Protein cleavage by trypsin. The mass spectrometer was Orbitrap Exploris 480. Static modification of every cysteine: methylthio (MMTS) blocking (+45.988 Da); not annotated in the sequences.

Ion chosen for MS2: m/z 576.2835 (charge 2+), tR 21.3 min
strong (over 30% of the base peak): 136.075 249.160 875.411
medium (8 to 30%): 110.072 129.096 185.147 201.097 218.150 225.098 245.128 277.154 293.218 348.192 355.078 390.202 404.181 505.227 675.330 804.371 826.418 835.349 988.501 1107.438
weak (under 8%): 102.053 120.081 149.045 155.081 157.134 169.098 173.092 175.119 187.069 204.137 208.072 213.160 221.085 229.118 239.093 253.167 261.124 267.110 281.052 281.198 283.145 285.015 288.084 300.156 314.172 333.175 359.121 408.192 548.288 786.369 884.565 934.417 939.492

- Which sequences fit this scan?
  YLAEVADGDAK 99%

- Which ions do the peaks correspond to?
  218.150: y2; 333.175: y3; 390.202: y4; 505.227: y5; 675.330: y7; 804.371: y8; 875.411: y9; 988.501: y10; 277.154: b2; 348.192: b3; 934.417: b9; 786.369: y8-H2O; 249.160: a2; 187.069: internal-AD; 229.118: internal-EV; 288.084: internal-DGD; 300.156: internal-AEV; 314.172: internal-LAE; 359.121: internal-ADGD; 136.075: imm(Y)

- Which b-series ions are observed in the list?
  b2, b3 and b9.

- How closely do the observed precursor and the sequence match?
  Expected m/z 576.2826; deviation +1.6 ppm.

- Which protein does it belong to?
  14-3-3 protein theta (EOD39_6823, A0A662Z046, Acipenser ruthenus), residues 128 to 138; number of other genes with the same peptide: 1.